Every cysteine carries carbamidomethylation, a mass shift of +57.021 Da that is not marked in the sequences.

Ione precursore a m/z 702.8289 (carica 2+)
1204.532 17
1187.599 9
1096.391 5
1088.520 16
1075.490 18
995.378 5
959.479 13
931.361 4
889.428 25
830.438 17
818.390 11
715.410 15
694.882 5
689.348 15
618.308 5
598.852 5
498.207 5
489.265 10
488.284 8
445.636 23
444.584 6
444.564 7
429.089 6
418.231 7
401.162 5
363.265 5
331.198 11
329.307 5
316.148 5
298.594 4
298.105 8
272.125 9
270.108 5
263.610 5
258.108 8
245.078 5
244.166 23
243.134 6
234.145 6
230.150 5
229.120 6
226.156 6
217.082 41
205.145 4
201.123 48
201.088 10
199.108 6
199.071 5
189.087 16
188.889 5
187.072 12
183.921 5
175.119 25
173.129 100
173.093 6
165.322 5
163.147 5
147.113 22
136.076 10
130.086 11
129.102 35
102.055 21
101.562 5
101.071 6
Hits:
1) SLEGEAEAEASSPK - high
Molecular formula: C57H93N15O26
Calculated mass: 1403.6416 Da
Mass error: +1.2 ppm
Explained intensity: 56%
Bonds covered: 11 of 13
Protein match: Neuroblast differentiation-associated protein AHNAK (AHNAK, Q09666)
Location: 5752-5765
Organism: Homo sapiens
Neutral mass: 1403.643 Da
Order not shown by the fragments: S1-L2, G4-E5
What each peak is:
1204.532 17 y12
1187.599 9 n/a
1096.391 5 n/a
1088.520 16 n/a
1075.490 18 y11
995.378 5 n/a
959.479 13 n/a
931.361 4 n/a
889.428 25 y9
830.438 17 n/a
818.390 11 y8
715.410 15 n/a
694.882 5 n/a
689.348 15 y7
618.308 5 y6
598.852 5 n/a
498.207 5 n/a
489.265 10 y5
488.284 8 n/a
445.636 23 n/a
444.584 6 n/a
444.564 7 n/a
429.089 6 n/a
418.231 7 y4
401.162 5 n/a
363.265 5 n/a
331.198 11 y3
329.307 5 n/a
316.148 5 n/a
298.594 4 n/a
298.105 8 n/a
272.125 9 internal AEA
270.108 5 n/a
263.610 5 n/a
258.108 8 internal GEA
245.078 5 n/a
244.166 23 y2
243.134 6 internal LE
234.145 6 n/a
230.150 5 n/a
229.120 6 n/a
226.156 6 y2-18
217.082 41 n/a
205.145 4 n/a
201.123 48 b2
201.088 10 internal EA
199.108 6 n/a
199.071 5 n/a
189.087 16 n/a
188.889 5 n/a
187.072 12 internal EG
183.921 5 n/a
175.119 25 n/a
173.129 100 a2
173.093 6 internal EA-28
165.322 5 n/a
163.147 5 n/a
147.113 22 y1
136.076 10 n/a
130.086 11 y1-17
129.102 35 y1-18
102.055 21 E immonium
101.562 5 n/a
101.071 6 n/a

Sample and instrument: The sample was obtained from Homo sapiens. Sample conditions: clinical group: histologically normal; time: adult; material: adrenal gland; extract: basic reversed-phase peptide fractionation; method: basic reversed-phase fractionation, LTQ Orbitrap Velos; fraction: 36. Fragmentation method: HCD.